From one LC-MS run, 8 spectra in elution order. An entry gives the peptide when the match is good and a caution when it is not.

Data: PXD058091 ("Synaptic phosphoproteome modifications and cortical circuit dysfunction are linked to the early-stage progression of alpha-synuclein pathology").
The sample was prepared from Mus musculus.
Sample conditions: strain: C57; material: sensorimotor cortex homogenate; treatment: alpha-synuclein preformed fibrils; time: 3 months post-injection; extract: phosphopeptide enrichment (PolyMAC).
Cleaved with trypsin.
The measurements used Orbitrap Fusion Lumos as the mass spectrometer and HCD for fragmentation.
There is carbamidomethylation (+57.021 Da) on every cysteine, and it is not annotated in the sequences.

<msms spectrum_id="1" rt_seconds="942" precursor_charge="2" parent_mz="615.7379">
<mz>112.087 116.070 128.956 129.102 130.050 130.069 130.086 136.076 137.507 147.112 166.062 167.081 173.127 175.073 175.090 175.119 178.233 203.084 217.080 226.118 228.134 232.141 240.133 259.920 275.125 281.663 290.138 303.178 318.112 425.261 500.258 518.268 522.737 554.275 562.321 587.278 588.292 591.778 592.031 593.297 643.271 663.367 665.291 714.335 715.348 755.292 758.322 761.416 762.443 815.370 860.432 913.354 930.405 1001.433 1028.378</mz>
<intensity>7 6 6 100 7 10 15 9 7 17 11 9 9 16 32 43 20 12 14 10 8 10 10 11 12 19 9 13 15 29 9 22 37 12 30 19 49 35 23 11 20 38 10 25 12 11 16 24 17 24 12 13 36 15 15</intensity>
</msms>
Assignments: 112.087 is imm R-NH3 | 175.090 is a2+ | 175.119 is y1+ | 203.084 is b2+ | 303.178 is y2+ | 318.112 is b3+ | 588.292 is y5+ | 714.335 is y7-H3PO4+ | 755.292 is y6+ | 913.354 is y8+ | 930.405 is y9-H3PO4+ | 1028.378 is y9+
Best candidate: MADTGS(+79.97)PGMQR [0.99]
Share of listed intensity explained: 26%
Protein: Kinesin-like protein KIF1B (Kif1b, Q60575)
Stretches of unproven order: M1-A2, T4-G5, P7-M9

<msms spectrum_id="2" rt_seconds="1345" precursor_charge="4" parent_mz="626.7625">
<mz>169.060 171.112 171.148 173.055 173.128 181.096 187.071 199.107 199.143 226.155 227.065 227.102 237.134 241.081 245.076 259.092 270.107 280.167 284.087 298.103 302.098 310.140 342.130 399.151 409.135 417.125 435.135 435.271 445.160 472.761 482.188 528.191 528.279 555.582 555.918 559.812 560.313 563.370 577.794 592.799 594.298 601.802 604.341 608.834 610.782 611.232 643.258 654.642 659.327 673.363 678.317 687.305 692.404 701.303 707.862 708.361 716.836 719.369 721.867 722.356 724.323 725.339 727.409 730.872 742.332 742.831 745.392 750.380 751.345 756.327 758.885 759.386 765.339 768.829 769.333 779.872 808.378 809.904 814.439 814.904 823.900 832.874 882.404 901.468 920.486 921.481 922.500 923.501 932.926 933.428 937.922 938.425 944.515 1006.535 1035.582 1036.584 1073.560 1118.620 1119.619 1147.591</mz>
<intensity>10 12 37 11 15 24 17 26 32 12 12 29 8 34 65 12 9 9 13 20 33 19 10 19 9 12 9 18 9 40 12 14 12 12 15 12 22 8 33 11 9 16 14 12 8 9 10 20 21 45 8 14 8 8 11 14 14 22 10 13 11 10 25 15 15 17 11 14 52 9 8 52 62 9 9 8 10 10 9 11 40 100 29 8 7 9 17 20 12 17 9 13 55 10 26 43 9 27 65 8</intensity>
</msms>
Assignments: 169.060 is b2-H2O+ | 187.071 is b2+ | 298.103 is b3-H2O+ | 445.160 is b4+ | 472.761 is y8++ | 528.279 is y9-H2O++ | 592.799 is y10-H2O++ | 601.802 is y10++ | 604.341 is y5+ | 643.258 is b6+ | 659.327 is y11++ | 687.305 is y17+++ | 716.836 is y12++ | 719.369 is y6+ | 724.323 is b7-H2O+ | 742.332 is b7+ | 751.345 is y13-H3PO4++ | 832.874 is y14-H3PO4++ | 882.404 is y15-H3PO4++ | 932.926 is y16-H3PO4++ | 933.428 is y16-H3PO4++ isotope | 944.515 is y8+ | 1073.560 is y9+
Best candidate: EGEEPTVYS(+79.97)DDEEPKDETARK [0.99]
Share of listed intensity explained: 28%
Protein: Membrane-associated progesterone receptor component 1 (Pgrmc1, O55022)
Stretches of unproven order: E1-G2, P5-T6, Y8-S9, P14-K15, E17-K21

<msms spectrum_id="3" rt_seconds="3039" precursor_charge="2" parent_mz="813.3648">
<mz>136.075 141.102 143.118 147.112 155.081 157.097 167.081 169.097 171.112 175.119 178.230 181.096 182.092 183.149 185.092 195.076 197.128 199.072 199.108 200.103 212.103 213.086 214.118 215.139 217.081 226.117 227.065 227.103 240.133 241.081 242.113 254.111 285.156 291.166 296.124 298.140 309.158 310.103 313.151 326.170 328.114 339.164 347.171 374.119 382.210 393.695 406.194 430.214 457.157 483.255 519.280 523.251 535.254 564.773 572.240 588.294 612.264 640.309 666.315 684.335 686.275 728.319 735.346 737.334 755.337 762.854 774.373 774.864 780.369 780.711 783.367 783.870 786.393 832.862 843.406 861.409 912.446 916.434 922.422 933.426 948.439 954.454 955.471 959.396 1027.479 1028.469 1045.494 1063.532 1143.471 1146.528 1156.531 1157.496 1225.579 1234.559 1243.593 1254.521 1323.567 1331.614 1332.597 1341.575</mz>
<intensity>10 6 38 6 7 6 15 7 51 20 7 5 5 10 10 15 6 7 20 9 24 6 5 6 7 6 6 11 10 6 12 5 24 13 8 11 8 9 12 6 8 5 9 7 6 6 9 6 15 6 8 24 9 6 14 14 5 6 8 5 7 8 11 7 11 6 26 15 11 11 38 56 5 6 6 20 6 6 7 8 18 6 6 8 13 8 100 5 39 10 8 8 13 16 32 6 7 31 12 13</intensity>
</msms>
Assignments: 143.118 is a2+ | 147.112 is y1+ | 157.097 is internal PS-CO | 167.081 is internal PS-H2O | 171.112 is b2+ | 181.096 is internal PT-H2O | 185.092 is internal PS | 199.108 is internal PT | 212.103 is internal NP | 214.118 is internal VN | 285.156 is b3+ | 291.166 is y3+ | 313.151 is internal NPT | 382.210 is b4+ | 406.194 is y4+ | 483.255 is b5+ | 519.280 is y5+ | 523.251 is y10-H3PO4++ | 572.240 is y10++ | 588.294 is y6-H3PO4+ | 686.275 is y6+ | 728.319 is y13++ | 774.373 is y7-H3PO4+ | 861.409 is y8-H3PO4+ | 948.439 is y9-H3PO4+ | 959.396 is y8+ | 1045.494 is y10-H3PO4+ | 1143.471 is y10+ | 1146.528 is y11-H3PO4+ | 1243.593 is y12-H3PO4+ | 1323.567 is y12-H2O+ | 1341.575 is y12+
Best candidate: AVNPTPSSWS(+79.97)LDSGK [0.99]
Share of listed intensity explained: 48%
Protein: Dedicator of cytokinesis protein 4 (Dock4, P59764)
Stretches of unproven order: A1-V2, P6-S7, S8-W9, S13-G14

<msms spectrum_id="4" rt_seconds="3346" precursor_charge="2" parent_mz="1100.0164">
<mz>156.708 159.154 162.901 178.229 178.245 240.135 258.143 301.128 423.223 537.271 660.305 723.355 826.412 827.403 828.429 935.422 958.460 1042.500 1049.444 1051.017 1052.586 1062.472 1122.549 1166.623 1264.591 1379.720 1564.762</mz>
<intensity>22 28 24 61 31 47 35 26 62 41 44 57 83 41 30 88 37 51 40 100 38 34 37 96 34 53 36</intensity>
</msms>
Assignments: 258.143 is y2-H2O+ | 301.128 is internal WN | 423.223 is y3+ | 537.271 is y4+ | 723.355 is y5+ | 826.412 is b7-H3PO4+ | 935.422 is y7+ | 1051.017 is prec-H3PO4++ | 1052.586 is b9-H3PO4+ | 1166.623 is b10-H3PO4+ | 1264.591 is b10+ | 1564.762 is b13-H3PO4+
Best candidate: TKENRQS(+79.97)IINPDWNFEK [0.45]; T(+79.97)KENRQSIINPDWNFEK [0.40]
Protein: Vesicle-fusing ATPase (Nsf, P46460)

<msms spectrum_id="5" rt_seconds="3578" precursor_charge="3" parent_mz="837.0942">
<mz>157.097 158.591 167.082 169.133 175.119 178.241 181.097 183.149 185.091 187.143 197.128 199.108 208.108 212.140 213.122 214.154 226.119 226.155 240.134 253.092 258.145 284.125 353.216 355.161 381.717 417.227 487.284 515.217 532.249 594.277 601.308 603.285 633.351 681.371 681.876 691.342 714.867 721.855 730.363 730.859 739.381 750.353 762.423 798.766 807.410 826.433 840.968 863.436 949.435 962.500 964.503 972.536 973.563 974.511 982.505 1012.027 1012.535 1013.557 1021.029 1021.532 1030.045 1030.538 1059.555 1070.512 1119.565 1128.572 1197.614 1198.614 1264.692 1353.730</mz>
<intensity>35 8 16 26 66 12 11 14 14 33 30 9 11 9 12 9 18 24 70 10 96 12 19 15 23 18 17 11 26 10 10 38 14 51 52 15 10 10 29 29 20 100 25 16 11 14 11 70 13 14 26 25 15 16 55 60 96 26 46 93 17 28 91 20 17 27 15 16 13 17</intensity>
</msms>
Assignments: 157.097 is b2+ | 175.119 is y1+ | 240.134 is b3-H2O+ | 258.145 is b3+ | 353.216 is b4-H2O+ | 417.227 is internal PYR | 515.217 is y5-NH3+ | 532.249 is y5+ | 603.285 is y6+ | 633.351 is b12-H3PO4++ | 750.353 is y7+ | 863.436 is y8+ | 962.500 is y9+ | 1021.029 is y19-H3PO4++ | 1021.532 is y19-H3PO4++ isotope | 1059.555 is y10+ | 1128.572 is y11-H2O+
Best candidate: GVTIPYRPKPSS(+79.97)SPVIFAGGQDR [0.40]; GVTIPYRPKPSSS(+79.97)PVIFAGGQDR [0.35]; GVTIPYRPKPS(+79.97)SSPVIFAGGQDR [0.25]
Protein: Poly(rC)-binding protein 2 (Pcbp2, Q61990)

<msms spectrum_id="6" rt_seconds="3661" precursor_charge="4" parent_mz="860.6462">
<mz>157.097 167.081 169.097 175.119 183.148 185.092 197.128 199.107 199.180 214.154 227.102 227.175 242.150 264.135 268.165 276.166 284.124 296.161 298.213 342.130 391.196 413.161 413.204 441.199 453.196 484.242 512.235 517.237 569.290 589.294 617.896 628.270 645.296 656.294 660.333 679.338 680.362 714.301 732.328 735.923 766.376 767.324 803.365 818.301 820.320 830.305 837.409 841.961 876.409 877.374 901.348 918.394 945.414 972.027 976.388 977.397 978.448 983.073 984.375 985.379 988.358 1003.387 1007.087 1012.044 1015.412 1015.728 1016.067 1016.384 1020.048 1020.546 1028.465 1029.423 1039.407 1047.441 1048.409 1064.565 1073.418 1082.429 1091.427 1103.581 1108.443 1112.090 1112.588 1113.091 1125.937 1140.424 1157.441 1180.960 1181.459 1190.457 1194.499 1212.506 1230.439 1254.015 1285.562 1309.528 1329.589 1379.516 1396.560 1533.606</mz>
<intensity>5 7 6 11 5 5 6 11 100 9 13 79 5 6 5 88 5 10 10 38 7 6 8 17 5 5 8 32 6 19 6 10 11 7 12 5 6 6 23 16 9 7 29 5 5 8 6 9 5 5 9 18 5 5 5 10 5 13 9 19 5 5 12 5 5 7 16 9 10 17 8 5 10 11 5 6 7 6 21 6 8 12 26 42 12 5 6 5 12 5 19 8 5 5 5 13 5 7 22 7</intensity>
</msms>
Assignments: 175.119 is y1+ | 214.154 is a2+ | 242.150 is b2+ | 276.166 is y2+ | 296.161 is b3-NH3+ | 589.294 is y5+ | 660.333 is y6+ | 876.409 is y8+ | 1329.589 is y13-H3PO4+
Best candidate: QLAALTLEDEEEVKKEADPGETS(+79.97)SEAPSETR [0.45]; QLAALT(+79.97)LEDEEEVKKEADPGETSSEAPSETR [0.25]; QLAALTLEDEEEVKKEADPGET(+79.97)SSEAPSETR [0.10]

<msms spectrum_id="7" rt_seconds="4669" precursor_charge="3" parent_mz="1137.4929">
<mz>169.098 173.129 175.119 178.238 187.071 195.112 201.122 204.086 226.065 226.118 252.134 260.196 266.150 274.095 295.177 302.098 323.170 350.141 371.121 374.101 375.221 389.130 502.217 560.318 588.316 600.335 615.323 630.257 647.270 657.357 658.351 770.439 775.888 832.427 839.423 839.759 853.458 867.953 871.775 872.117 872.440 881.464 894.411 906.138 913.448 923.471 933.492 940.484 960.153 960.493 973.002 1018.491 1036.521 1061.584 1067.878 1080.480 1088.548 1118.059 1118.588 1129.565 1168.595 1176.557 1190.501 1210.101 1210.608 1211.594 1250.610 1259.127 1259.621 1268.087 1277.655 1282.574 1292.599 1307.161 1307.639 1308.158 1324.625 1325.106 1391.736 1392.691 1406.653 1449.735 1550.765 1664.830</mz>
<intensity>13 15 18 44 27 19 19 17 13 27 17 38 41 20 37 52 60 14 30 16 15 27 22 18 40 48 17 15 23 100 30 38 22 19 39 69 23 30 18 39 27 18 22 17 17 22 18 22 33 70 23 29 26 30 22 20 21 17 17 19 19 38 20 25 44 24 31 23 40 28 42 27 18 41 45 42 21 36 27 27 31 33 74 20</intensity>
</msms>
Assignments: 173.129 is a2+ | 201.122 is b2+ | 260.196 is y2+ | 302.098 is internal DGE | 375.221 is y3+ | 389.130 is internal SDGE | 502.217 is b5+ | 600.335 is y5+ | 647.270 is b6-H2O+ | 657.357 is y6+ | 770.439 is y7+ | 775.888 is y14++ | 832.427 is y15++ | 867.953 is y16++ | 933.492 is y8+ | 1018.491 is y19++ | 1061.584 is y9+ | 1190.501 is b23-H3PO4++ | 1268.087 is y24-H3PO4++ | 1277.655 is y11+ | 1324.625 is y25-H3PO4++ | 1392.691 is y12+ | 1449.735 is y13+ | 1550.765 is y14+
Best candidate: LSDGEYIS(+79.97)DGEEGEDAITGDTDKYLGPQDLK [0.95]
Share of listed intensity explained: 32%
Protein: 480-kDa ankyrinG (Ank3, W6PPR4)
Stretches of unproven order: L1-S2, D3-E5, Y6-E12, G13-D15, T21-D22, P27-Q28, L30-K31

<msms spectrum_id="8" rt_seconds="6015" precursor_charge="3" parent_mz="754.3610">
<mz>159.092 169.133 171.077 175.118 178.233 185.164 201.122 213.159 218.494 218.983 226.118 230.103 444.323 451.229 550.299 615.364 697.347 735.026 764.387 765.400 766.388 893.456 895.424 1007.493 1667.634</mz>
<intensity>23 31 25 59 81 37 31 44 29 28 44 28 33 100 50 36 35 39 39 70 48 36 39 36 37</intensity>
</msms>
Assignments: 175.118 is y1+ | 226.118 is y3++ | 451.229 is y3+ | 550.299 is y4+ | 765.400 is y6+ | 893.456 is y7+
Best candidate: KTS(+79.97)LVIVESTDDQSQVFER [0.35]; KT(+79.97)SLVIVESTDDQSQVFER [0.25]; KTSLVIVES(+79.97)TDDQSQVFER [0.15]; KTSLVIVEST(+79.97)DDQSQVFER [0.10]
Protein: Ankyrin-2 (Ank2, Q8C8R3)